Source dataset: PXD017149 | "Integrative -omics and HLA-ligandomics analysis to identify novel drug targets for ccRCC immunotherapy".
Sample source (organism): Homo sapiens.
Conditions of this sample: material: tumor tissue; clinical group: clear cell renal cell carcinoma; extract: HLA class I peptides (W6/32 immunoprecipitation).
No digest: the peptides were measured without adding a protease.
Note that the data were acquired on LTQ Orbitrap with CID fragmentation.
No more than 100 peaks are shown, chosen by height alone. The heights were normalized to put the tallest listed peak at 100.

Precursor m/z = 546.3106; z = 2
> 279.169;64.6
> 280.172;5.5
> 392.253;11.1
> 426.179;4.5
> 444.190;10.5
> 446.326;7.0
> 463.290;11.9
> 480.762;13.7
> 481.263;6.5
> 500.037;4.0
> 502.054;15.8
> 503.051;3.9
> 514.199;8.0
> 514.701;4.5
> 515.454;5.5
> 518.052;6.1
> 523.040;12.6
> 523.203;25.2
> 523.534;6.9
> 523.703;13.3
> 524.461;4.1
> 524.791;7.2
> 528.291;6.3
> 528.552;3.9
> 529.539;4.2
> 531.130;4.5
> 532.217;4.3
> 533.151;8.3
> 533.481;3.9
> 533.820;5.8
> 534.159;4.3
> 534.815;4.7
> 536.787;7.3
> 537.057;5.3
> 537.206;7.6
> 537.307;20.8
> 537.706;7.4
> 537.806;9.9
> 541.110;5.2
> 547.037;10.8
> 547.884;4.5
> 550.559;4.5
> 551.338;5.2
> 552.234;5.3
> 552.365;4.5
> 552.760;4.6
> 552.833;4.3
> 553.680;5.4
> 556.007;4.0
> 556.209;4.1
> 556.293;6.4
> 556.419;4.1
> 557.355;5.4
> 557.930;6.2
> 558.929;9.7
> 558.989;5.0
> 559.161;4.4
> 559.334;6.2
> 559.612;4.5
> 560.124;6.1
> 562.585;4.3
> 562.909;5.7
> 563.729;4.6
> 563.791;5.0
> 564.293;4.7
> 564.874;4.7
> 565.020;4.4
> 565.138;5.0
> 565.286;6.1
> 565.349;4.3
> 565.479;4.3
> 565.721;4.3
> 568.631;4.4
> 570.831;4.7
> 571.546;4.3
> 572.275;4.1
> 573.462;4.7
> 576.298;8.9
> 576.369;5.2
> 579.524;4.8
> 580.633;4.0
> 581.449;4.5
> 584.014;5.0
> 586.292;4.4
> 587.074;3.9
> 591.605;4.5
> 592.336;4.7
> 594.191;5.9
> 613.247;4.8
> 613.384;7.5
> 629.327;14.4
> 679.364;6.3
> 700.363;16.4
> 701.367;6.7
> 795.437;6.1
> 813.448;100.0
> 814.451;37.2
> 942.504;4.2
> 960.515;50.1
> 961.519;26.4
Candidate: ILWSEAIFL
Chance of being right: 0.99
Chemical formula: C55H82N10O13 | Intensity explained: 44% | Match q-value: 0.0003
Peak annotations:
* 279.169 = y_2
* 280.172 = y_2 M+1
* 392.253 = y_3
* 463.290 = y_4
* 537.307 = precursor-H2O++
* 537.806 = precursor-H2O++ M+1
* 592.336 = y_5
* 629.327 = b_5
* 679.364 = y_6
* 700.363 = b_6
* 701.367 = b_6 M+1
* 795.437 = b_7-H2O
* 813.448 = b_7
* 814.451 = b_7 M+1
* 942.504 = b_8-H2O
* 960.515 = b_8
* 961.519 = b_8 M+1